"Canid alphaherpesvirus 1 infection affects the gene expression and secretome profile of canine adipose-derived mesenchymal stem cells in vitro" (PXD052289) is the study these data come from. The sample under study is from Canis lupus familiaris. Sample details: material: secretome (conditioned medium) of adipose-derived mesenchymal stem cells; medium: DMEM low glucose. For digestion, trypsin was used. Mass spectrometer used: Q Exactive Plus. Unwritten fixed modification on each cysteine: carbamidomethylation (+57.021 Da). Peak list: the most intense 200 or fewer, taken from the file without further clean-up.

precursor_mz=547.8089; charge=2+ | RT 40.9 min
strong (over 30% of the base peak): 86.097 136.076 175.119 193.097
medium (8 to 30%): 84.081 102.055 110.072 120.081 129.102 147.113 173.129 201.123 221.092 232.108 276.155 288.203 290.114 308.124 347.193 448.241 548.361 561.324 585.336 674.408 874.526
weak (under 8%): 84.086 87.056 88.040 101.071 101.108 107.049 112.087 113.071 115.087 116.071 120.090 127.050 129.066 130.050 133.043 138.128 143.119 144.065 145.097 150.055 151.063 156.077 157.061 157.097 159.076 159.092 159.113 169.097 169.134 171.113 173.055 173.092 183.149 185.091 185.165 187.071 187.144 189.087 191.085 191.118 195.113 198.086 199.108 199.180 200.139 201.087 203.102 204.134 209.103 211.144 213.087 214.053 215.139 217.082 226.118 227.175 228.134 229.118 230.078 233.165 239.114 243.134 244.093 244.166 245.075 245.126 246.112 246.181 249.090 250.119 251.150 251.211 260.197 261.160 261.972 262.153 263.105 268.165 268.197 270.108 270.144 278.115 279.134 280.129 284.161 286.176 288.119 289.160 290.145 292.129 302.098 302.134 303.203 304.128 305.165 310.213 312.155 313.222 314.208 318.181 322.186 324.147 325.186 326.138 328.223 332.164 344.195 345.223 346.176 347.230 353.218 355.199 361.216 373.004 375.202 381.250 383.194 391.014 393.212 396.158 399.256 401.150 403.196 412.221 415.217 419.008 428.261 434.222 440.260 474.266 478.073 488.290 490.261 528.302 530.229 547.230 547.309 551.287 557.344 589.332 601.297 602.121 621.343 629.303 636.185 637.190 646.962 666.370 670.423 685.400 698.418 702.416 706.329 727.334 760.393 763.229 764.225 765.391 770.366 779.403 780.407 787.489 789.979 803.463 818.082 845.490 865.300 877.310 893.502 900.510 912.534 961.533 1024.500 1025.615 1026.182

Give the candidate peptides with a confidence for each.
GYSILLTAEK
Match confidence: very strong

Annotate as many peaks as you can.
imm K-17: 84.081
imm L/I: 86.097
imm K: 101.108
imm E: 102.055
y1-18: 129.102
imm Y: 136.076
internal-TA-28: 145.097
y1: 147.113
internal-TA: 173.092
internal-SI-28: 173.129
internal-LT-28: 187.144
a2: 193.097
internal-IL-28: 199.180
internal-AE: 201.087
internal-SI: 201.123
internal-LT: 215.139
b2: 221.092
internal-IL: 227.175
internal-LTA-18: 268.165
y2: 276.155
a3: 280.129
internal-LTA: 286.176
b3-18: 290.114
internal-TAE: 302.134
b3: 308.124
internal-LLT-18: 310.213
internal-SIL: 314.208
internal-LLT: 328.223
y3: 347.193
b4-18: 403.196
internal-LTAE: 415.217
y4: 448.241
y5: 561.324
y6: 674.408
y7: 787.489
y8: 874.526

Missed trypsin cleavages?
No, none.

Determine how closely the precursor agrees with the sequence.
Expected m/z 547.8082; deviation +1.2 ppm.

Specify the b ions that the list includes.
b2 and b3.